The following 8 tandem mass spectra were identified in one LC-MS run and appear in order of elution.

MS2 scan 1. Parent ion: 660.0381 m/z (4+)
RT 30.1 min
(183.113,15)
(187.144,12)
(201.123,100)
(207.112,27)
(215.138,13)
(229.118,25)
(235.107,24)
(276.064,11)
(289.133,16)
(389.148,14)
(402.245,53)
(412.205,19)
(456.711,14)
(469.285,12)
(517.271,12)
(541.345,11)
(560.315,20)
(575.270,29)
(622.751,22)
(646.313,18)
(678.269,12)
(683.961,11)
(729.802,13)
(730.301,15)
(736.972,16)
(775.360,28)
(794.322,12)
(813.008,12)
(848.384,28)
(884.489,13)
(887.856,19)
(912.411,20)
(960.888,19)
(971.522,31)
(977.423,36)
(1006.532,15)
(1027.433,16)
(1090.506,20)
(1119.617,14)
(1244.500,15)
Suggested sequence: SIIDC[Carbamidomethyl]KFNAESQGC[Carbamidomethyl]N[Deamidated]HEEDAGVR
Probability correct: 90%
Alternative assignments: SIIDC[Carbamidomethyl]KFN[Deamidated]AESQGC[Carbamidomethyl]NHEEDAGVR (prob. 5%)
The peaks do not settle the modification site.
Mods: carbamidomethylation on C5, carbamidomethylation on C14 and deamidation on N15
Bond coverage: 11 of 22
Neutral mass: 2636.123 Da
Order taken from the database: S1-I2, I3-D4, C5-K6, F7-E10, S11-Q12, G13-C14, A20-R23
Explained peaks, taking the likeliest candidate:
| m/z | ion |
|---|---|
| 183.113 | b2-H2O |
| 201.123 | b2 |
| 229.118 | internal-ID |
| 276.064 | internal-DC[Carbamidomethyl] |
| 289.133 | internal-C[Carbamidomethyl]K |
| 389.148 | internal-IDC[Carbamidomethyl] |
| 402.245 | y4 |
| 456.711 | y8 2+ |
| 517.271 | y5 |
| 622.751 | y11 2+ |
| 646.313 | y6 |
| 678.269 | y12-NH3 2+ |
| 730.301 | y13 2+ |
| 736.972 | y19 3+ |
| 775.360 | y7 |
| 813.008 | y21 3+ |
| 912.411 | y8 |
| 960.888 | y17 2+ |
| 1027.433 | y9 |
| 1244.500 | y11 |

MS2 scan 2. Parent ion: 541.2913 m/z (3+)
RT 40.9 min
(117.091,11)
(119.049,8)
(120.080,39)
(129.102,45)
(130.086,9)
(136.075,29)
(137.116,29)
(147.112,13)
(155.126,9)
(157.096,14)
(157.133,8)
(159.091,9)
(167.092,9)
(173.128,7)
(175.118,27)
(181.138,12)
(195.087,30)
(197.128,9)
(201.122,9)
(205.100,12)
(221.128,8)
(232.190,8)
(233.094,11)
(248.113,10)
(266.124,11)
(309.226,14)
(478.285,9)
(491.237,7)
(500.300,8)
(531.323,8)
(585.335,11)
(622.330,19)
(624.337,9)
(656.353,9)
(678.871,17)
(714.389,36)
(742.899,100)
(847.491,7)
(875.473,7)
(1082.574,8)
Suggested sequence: HGALGSPLRLEGC[Carbamidomethyl]VR
Probability correct: 90%
Mods: carbamidomethylation on C13
Bond coverage: 6 of 14
Neutral mass: 1620.852 Da
Order taken from the database: G5-E11, G12-V14
Explained peaks:
| m/z | ion |
|---|---|
| 167.092 | a2 |
| 175.118 | y1 |
| 195.087 | b2 |
| 248.113 | b3-H2O |
| 266.124 | b3 |
| 491.237 | y4 |
| 622.330 | y11 2+ |
| 678.871 | y12 2+ |
| 714.389 | y13 2+ |
| 742.899 | y14 2+ |
| 1082.574 | y9-NH3 |

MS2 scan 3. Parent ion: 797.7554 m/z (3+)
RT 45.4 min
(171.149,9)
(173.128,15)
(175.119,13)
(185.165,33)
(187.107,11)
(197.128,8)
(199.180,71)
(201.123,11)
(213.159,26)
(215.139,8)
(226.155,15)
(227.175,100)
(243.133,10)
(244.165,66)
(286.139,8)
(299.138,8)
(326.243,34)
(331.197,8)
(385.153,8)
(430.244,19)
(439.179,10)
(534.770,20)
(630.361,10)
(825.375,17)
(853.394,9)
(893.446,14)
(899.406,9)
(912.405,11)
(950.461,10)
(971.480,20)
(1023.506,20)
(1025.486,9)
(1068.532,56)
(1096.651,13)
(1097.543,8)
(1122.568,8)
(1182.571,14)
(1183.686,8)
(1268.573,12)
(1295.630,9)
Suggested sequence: LLVVWNNQNKNPPEDSLWPK
Probability correct: 90%
Mods: none
Bond coverage: 8 of 19
Neutral mass: 2390.244 Da
Order taken from the database: V4-K10, P13-D15, S16-L17, P19-K20
Explained peaks:
| m/z | ion |
|---|---|
| 173.128 | internal-SL-CO |
| 185.165 | internal-LV-CO |
| 199.180 | a2 |
| 201.123 | internal-SL |
| 213.159 | internal-LV |
| 226.155 | y2-H2O |
| 227.175 | b2 |
| 244.165 | y2 |
| 326.243 | b3 |
| 430.244 | y3 |
| 439.179 | internal-PPED |
| 534.770 | y9 2+ |
| 630.361 | y5 |
| 971.480 | y8 |
| 1068.532 | y9 |
| 1182.571 | y10 |

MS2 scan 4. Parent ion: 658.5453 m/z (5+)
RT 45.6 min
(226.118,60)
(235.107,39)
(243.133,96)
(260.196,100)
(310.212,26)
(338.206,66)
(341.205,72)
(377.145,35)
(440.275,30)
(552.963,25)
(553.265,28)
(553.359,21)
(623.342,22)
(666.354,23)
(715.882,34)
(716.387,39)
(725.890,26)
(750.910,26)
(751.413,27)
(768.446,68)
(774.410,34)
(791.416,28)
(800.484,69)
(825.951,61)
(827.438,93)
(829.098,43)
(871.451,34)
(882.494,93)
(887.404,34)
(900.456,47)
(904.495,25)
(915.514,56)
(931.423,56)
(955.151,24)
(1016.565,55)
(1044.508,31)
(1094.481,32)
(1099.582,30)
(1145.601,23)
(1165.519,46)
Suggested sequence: ELIAYSQYPRPSDIPQWNSDKPSLKDIK
Probability correct: 90%
Mods: none
Bond coverage: 7 of 27
Neutral mass: 3287.690 Da
Order taken from the database: E1-L2, I3-Y5, Q7-Y8, P9-Q16, W17-K21, P22-D26, I27-K28
Explained peaks:
| m/z | ion |
|---|---|
| 243.133 | b2 |
| 260.196 | y2 |
| 338.206 | b3-H2O |
| 666.354 | internal-PRPSDI |
| 715.882 | y12 2+ |
| 716.387 | y12 2+ isotope |
| 774.410 | y20 3+ |
| 800.484 | y7 |
| 871.451 | y22 3+ |
| 900.456 | y23 3+ |

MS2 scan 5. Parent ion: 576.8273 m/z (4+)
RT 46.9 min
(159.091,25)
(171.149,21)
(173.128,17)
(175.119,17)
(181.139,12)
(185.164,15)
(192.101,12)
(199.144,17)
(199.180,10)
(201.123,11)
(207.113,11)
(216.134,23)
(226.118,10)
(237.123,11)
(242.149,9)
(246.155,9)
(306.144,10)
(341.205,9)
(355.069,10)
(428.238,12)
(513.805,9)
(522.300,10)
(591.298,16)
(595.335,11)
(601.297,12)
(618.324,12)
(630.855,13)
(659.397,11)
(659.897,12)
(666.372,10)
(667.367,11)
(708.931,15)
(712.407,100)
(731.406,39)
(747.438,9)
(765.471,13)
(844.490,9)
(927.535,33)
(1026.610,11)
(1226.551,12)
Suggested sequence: KEVFNILQAAYVSKPGAQLAR via the M+1 peak
Probability correct: 90%
Mods: none
Bond coverage: 11 of 20
Neutral mass: 2303.280 Da (M+1 peak)
Order taken from the database: K1-N5, S13-K14, P15-L19
Explained peaks:
| m/z | ion |
|---|---|
| 175.119 | y1 |
| 216.134 | internal-SK |
| 226.118 | internal-PGA |
| 242.149 | internal-LQ |
| 246.155 | y2 |
| 306.144 | internal-AAY |
| 513.805 | y10 2+ |
| 522.300 | b9 2+ |
| 595.335 | y11 2+ |
| 601.297 | b5-NH3 |
| 618.324 | b5 |
| 630.855 | y12 2+ |
| 666.372 | y13 2+ |
| 712.407 | y7 |
| 731.406 | b6 |
| 844.490 | b7 |
| 927.535 | y9 |
| 1026.610 | y10 |

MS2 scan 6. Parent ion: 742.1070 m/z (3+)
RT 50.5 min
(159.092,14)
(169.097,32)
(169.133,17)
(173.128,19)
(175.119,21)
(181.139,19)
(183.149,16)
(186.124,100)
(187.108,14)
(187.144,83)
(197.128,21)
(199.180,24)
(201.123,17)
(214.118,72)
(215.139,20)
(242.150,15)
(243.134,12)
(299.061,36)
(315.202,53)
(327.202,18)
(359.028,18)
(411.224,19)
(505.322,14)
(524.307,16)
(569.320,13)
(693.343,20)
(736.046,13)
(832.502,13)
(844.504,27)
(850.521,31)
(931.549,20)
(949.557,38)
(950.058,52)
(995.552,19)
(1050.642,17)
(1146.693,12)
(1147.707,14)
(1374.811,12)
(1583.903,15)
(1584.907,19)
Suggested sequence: NVIPALELVEPIKKHEVPAK
Probability correct: 85%
Mods: none
Bond coverage: 5 of 19
Neutral mass: 2223.299 Da
Order taken from the database: N1-V2, P4-L8, V9-E10, P11-V17, P18-K20
Explained peaks:
| m/z | ion |
|---|---|
| 186.124 | a2 |
| 201.123 | y2-NH3 |
| 214.118 | b2 |
| 315.202 | y3 |
| 327.202 | b3 |
| 411.224 | internal-PALE |
| 524.307 | internal-PALEL |
| 832.502 | b8-H2O |
| 931.549 | b9-H2O |
| 1146.693 | y10 |
| 1374.811 | y12 |

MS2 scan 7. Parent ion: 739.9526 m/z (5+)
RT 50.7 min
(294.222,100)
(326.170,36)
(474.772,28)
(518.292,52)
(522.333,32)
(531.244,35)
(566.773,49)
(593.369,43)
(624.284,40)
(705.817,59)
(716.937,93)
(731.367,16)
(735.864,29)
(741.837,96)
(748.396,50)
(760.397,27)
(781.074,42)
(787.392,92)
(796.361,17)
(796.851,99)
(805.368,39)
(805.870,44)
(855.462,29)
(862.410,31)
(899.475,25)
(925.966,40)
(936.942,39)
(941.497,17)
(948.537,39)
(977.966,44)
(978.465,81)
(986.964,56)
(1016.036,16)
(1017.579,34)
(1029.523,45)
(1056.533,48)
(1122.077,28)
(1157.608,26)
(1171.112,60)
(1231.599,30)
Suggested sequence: SKEKLDC[Carbamidomethyl]ELQKDYSFTIQAYDC[Carbamidomethyl]GKGPDGTNVK via the M+1 peak
Probability correct: 90%
Mods: carbamidomethylation on C7 and carbamidomethylation on C22
Bond coverage: 8 of 31
Neutral mass: 3694.727 Da (M+1 peak)
Order taken from the database: S1-Q10, K11-T16, Q18-A19, C22-K24, G25-D27, G28-K32
Explained peaks:
| m/z | ion |
|---|---|
| 518.292 | y5 |
| 566.773 | y11 2+ |
| 624.284 | y12 2+ |
| 705.817 | y13 2+ |
| 787.392 | y8 |
| 796.361 | y15-H2O 2+ |
| 796.851 | y15-NH3 2+ |
| 805.368 | y15 2+ |
| 805.870 | y15 2+ isotope |
| 977.966 | b16-H2O 2+ |
| 978.465 | b16-NH3 2+ |
| 986.964 | b16 2+ |
| 1231.599 | b10 |

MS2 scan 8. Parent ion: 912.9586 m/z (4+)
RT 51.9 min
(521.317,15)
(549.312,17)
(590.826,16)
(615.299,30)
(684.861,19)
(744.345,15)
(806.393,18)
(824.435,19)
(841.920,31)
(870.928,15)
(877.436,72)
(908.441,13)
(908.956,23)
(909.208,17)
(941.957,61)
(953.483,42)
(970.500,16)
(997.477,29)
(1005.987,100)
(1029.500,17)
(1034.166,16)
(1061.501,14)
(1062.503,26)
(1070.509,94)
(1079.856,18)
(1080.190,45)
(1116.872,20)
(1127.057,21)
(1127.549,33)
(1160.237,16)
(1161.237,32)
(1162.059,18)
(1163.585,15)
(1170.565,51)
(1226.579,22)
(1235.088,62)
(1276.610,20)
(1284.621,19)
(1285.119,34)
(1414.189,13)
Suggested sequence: AVIQHFQEKVESLEQEAANERQQLVETHMAR
Probability correct: 99%
Mods: none
Bond coverage: 18 of 30
Neutral mass: 3647.805 Da
Order taken from the database: A1-V2, I3-Q4, F6-Q7, N19-E20, R21-V25, T27-R31
Explained peaks:
| m/z | ion |
|---|---|
| 521.317 | a5 |
| 549.312 | b5 |
| 590.826 | b10 2+ |
| 615.299 | y5 |
| 684.861 | y11 2+ |
| 744.345 | y6 |
| 806.393 | y13 2+ |
| 824.435 | b7 |
| 841.920 | y14 2+ |
| 877.436 | y15 2+ |
| 941.957 | y16 2+ |
| 953.483 | b8 |
| 997.477 | y17-NH3 2+ |
| 1005.987 | y17 2+ |
| 1034.166 | y26 3+ |
| 1061.501 | y18-H2O 2+ |
| 1070.509 | y18 2+ |
| 1079.856 | y27 3+ |
| 1080.190 | y27 3+ isotope |
| 1127.057 | y19 2+ |
| 1127.549 | y19 2+ isotope |
| 1160.237 | y29 3+ |
| 1162.059 | y20-NH3 2+ |
| 1170.565 | y20 2+ |
| 1226.579 | y21-NH3 2+ |
| 1235.088 | y21 2+ |
| 1284.621 | y22 2+ |
| 1285.119 | y22 2+ isotope |

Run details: The sample material stems from Homo sapiens. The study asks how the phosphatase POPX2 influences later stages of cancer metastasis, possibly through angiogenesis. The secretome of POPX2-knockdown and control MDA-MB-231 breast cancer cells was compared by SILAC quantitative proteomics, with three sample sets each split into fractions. Sample details: strain: MDA-MB-231; material: conditioned medium (secretome); method: SILAC, Q Exactive. The peptides result from digestion with trypsin. Fragmentation type: HCD.